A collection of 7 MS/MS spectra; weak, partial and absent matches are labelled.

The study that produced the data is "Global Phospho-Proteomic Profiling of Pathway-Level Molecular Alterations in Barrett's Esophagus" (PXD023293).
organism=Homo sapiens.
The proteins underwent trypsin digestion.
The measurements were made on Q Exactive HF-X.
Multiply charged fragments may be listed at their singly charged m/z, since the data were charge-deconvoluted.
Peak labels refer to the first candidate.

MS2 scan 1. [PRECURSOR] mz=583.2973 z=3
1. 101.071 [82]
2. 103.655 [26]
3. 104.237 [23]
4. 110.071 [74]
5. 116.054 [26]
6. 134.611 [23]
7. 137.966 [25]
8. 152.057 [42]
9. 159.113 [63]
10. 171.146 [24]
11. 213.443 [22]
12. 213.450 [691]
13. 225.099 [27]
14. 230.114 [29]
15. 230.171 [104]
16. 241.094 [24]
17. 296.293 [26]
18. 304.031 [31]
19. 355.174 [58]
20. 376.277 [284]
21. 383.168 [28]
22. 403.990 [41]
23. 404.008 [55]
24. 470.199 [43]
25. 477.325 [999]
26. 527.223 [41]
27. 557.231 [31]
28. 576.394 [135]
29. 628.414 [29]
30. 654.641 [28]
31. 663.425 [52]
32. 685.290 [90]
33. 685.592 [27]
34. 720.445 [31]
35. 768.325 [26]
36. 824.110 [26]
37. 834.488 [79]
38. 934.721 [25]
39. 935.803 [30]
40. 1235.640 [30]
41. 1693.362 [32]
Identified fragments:
376.277 → y1
477.325 → y2
576.394 → y3
663.425 → y4
720.445 → y5
834.488 → y7
383.168 → b4
470.199 → b5
557.231 → b6
685.290 → b7
768.325 → b8-18
355.174 → a4
225.099 → internal SH
230.114 → internal QT
101.071 → imm. Q
110.071 → imm. H
230.171 → intact tag
Interpretation: ASSHSSQTQGGGSVTK[TMT6plex] - high
Bonds covered: 10 of 15
Taxon: Homo sapiens

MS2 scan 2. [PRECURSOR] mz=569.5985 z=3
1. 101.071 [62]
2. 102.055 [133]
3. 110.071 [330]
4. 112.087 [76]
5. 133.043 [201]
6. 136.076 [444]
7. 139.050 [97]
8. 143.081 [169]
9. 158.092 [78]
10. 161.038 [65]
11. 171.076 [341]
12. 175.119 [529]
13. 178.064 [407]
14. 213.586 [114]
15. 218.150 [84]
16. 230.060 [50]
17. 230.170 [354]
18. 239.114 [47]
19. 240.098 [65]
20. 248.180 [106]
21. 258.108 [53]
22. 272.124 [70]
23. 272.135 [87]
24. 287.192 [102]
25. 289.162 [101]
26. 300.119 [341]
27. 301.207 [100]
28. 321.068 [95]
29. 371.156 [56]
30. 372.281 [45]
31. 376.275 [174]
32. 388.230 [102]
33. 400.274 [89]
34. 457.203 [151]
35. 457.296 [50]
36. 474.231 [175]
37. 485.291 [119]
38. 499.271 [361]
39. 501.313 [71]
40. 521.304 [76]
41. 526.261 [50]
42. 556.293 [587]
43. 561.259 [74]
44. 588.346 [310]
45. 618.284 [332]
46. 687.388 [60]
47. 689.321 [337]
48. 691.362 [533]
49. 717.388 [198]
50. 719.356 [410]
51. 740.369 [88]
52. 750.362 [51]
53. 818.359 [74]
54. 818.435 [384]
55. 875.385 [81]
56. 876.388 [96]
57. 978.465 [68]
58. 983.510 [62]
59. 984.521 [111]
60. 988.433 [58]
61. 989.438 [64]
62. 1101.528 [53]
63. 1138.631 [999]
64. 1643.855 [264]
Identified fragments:
175.119 → y1
474.231 → y4
561.259 → y5
618.284 → y6
689.321 → y7
818.359 → y8
875.385 → y9
988.433 → y10
287.192 → b1
499.271 → b3
556.293 → b4
719.356 → b5
158.092 → y1-17
457.203 → y4-17
691.362 → a5
240.098 → internal GEA-18
258.108 → internal GEA
300.119 → internal P[Oxidation]GE
371.156 → internal P[Oxidation]GEA
102.055 → imm. E
112.087 → imm. R-17
136.076 → imm. Y
230.170 → intact tag
989.438 → y10 iso1
Interpretation: [TMT6plex]-GPDGYP[Oxidation]GEAGSP[Oxidation]GER - medium

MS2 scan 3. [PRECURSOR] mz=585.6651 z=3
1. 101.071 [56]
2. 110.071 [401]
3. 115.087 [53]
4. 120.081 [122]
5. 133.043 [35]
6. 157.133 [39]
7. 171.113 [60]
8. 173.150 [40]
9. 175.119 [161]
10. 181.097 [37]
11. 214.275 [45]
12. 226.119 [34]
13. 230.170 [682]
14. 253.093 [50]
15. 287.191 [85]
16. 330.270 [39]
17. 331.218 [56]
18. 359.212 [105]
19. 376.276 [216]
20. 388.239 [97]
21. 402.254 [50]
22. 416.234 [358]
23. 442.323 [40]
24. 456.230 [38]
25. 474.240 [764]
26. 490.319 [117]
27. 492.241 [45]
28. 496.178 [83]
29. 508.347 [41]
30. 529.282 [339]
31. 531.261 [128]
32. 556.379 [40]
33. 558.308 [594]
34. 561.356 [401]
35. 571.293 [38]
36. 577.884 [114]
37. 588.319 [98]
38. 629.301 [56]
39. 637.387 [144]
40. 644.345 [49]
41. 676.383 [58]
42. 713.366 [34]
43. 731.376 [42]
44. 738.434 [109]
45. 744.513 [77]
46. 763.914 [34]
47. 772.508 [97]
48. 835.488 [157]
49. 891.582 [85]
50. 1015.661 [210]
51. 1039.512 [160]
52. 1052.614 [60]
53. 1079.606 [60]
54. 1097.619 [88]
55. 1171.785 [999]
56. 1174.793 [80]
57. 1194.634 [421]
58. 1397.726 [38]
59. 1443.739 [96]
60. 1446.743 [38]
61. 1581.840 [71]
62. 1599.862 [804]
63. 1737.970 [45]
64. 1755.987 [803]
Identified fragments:
376.276 → y1
561.356 → y3
676.383 → y4
492.241 → y6^2+
287.191 → b1
772.508 → b4
1079.606 → b6
1194.634 → b7
744.513 → a4
101.071 → imm. Q
120.081 → imm. F
133.043 → imm. C(cam)
230.170 → intact tag
Interpretation: [TMT6plex]-GK[TMT6plex]GAFC[Carbamidomethyl]N[Deamidated]GQK[TMT6plex] - low

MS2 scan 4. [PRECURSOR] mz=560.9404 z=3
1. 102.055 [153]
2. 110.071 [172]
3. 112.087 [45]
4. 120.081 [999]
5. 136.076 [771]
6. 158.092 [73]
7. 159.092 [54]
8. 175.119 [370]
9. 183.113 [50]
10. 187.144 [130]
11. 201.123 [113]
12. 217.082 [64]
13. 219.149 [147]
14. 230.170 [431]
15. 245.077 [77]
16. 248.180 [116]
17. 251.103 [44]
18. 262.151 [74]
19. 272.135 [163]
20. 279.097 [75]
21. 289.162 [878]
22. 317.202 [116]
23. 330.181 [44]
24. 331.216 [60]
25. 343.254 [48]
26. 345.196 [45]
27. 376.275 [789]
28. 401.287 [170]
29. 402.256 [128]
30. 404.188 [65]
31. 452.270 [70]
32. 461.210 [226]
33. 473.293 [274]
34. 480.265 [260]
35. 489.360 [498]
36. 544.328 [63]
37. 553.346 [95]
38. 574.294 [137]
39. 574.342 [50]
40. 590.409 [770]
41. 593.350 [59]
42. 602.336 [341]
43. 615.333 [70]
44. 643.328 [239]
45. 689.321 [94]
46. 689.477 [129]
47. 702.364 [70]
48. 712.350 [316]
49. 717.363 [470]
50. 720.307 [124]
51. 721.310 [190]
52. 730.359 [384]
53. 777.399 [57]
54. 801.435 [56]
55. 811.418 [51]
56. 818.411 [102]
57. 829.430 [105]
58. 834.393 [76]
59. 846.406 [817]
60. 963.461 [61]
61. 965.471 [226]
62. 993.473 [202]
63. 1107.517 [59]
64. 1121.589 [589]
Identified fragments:
175.119 → y1
289.162 → y2
404.188 → y3
461.210 → y4
574.294 → y5
689.321 → y6
317.202 → b1
480.265 → b2
643.328 → b3
730.359 → b4
829.430 → b5
1107.517 → b7
158.092 → y1-17
272.135 → y2-17
712.350 → b4-18
811.418 → b5-18
452.270 → a2
615.333 → a3
702.364 → a4
801.435 → a5
112.087 → imm. R-17
136.076 → imm. Y
230.170 → intact tag
Interpretation: [TMT6plex]-SYYSVYDLGN[Deamidated]NR - high
Bonds covered: 11 of 11
Taxon: Homo sapiens

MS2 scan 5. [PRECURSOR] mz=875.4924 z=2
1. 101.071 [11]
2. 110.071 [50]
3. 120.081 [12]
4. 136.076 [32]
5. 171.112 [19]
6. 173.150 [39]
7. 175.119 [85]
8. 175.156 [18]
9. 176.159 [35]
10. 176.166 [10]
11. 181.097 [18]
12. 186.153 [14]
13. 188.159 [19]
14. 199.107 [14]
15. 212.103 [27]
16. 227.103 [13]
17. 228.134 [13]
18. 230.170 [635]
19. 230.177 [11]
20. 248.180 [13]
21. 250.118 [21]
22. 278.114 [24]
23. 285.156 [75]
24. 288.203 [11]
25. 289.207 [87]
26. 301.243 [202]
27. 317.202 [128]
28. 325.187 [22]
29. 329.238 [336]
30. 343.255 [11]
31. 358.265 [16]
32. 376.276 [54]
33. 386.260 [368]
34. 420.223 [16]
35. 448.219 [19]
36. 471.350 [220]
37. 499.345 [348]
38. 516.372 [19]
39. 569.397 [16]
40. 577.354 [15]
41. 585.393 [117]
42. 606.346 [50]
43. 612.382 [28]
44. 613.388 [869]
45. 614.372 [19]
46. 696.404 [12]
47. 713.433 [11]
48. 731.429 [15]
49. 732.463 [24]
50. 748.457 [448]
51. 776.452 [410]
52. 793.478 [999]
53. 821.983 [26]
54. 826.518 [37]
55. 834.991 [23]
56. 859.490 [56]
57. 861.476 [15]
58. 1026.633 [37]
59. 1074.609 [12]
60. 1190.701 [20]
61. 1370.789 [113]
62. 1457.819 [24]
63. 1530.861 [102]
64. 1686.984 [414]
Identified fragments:
175.119 → y1
288.203 → y2
612.382 → y5
713.433 → y6
826.518 → y7
1026.633 → y9
317.202 → b1
696.404 → y6-17
1074.609 → b8-64
289.207 → a1
386.260 → a2
136.076 → imm. Y
230.170 → intact tag
Interpretation: [TMT6plex]-SPM[Oxidation]YSIITPNILR - medium

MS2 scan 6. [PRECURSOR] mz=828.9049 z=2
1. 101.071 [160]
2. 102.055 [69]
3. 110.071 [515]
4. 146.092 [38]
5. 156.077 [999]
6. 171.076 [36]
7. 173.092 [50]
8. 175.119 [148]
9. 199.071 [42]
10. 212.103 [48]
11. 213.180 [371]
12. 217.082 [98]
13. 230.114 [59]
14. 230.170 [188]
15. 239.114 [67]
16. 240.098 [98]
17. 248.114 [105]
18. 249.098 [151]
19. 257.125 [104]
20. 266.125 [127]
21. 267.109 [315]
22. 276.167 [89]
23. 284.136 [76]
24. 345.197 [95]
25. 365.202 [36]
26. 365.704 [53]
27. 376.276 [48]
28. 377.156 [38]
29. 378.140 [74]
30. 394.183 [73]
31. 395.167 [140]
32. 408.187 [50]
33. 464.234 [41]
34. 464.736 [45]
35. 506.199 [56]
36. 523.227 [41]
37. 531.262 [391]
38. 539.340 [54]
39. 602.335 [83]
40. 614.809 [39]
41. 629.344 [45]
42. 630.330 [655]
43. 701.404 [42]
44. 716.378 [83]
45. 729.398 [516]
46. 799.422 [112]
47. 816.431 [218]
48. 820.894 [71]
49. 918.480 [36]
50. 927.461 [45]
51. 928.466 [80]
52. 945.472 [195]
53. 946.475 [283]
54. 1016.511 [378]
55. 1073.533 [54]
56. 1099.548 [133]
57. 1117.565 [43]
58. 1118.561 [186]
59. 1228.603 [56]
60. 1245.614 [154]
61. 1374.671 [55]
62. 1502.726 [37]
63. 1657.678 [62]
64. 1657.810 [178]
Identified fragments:
156.077 → y1
284.136 → y2
345.197 → b1
531.262 → b3
630.330 → b4
729.398 → b5
816.431 → b6
945.472 → b7
1016.511 → b8
1117.565 → b9
1245.614 → b10
266.125 → y2-18
267.109 → y2-17
394.183 → y3-18
395.167 → y3-17
523.227 → y4-17
927.461 → b7-18
1099.548 → b9-18
602.335 → a4
701.404 → a5
173.092 → internal AT
199.071 → internal SE-18
212.103 → internal TQ-18
217.082 → internal SE
230.114 → internal TQ
257.125 → internal QQ
101.071 → imm. Q
102.055 → imm. E
110.071 → imm. H
230.170 → intact tag
Interpretation: [TMT6plex]-DGEVVSEATQQQH - high
Bonds covered: 11 of 12
Taxon: Homo sapiens
Termini: one end was not made by the enzyme

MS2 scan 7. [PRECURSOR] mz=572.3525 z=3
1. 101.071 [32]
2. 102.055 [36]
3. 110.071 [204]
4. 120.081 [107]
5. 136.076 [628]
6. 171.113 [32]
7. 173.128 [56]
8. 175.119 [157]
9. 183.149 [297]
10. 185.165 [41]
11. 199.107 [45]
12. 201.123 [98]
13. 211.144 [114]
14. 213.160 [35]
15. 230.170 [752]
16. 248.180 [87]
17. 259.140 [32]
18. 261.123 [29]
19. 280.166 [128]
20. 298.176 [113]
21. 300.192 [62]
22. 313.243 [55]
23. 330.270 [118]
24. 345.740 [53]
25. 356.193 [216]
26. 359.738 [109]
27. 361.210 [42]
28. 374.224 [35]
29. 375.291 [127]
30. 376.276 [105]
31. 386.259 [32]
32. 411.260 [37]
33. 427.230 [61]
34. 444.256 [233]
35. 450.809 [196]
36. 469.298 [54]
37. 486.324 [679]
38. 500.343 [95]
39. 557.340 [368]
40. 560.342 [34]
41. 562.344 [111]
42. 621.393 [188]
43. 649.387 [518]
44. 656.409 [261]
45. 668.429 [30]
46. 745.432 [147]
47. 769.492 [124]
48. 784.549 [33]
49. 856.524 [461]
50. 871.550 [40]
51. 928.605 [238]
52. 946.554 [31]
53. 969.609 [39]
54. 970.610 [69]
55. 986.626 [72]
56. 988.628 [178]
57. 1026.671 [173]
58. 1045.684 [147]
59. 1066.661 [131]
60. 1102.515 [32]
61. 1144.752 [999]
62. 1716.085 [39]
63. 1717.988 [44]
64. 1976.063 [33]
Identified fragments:
175.119 → y1
444.256 → y4
557.340 → y5
656.409 → y6
769.492 → y7
856.524 → y8
969.609 → y9
1066.661 → y10
486.324 → b2
649.387 → b3
946.554 → b6
259.140 → y2-17
356.193 → y3-17
427.230 → y4-17
469.298 → b2-17
330.270 → a1
621.393 → a3
171.113 → internal PT-28
173.128 → internal IS-28
183.149 → internal PI-28
185.165 → internal LV-28
199.107 → internal PT
201.123 → internal IS
211.144 → internal PI
213.160 → internal LV
261.123 → internal YP
280.166 → internal PIS-18
298.176 → internal PIS
300.192 → internal SLV
411.260 → internal PISL
101.071 → imm. Q
136.076 → imm. Y
230.170 → intact tag
Interpretation: K[TMT6plex]QYPISLVLAPTR - fairly high; or [TMT6plex]-KQYPISLVLAPTR - very low
Bonds covered: 9 of 12